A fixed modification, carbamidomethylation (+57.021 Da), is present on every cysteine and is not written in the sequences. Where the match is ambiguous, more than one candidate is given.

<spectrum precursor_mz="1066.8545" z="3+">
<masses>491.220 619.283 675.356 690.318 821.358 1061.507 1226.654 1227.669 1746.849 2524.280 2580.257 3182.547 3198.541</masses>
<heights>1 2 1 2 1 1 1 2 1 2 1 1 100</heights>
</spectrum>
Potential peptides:
- (-17.03)-QLHEQAMQFGQLLTHLDTTQQMMASSLK	toss-up, 60%
- another sequence or form	toss-up, 40%
Precursor neutral mass: 3197.542 Da
Annotation:
| m/z | ion |
|---|---|
| 491.220 | b4 |
| 619.283 | b5 |
| 690.318 | b6 |
| 821.358 | b7 |
| 2580.257 | y23 |
| 3198.541 | parent |

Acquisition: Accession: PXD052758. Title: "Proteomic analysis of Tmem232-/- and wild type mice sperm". This one is from Mus musculus. Sample conditions: material: sperm from caudal epididymis; time: 8 weeks old; multiplexed genotypes: Tmem232 knockout and wild type. Digested with trypsin. The mass spectrometer was timsTOF Pro. Fragment peaks have been charge-reduced to 1+ wherever their charge could be determined.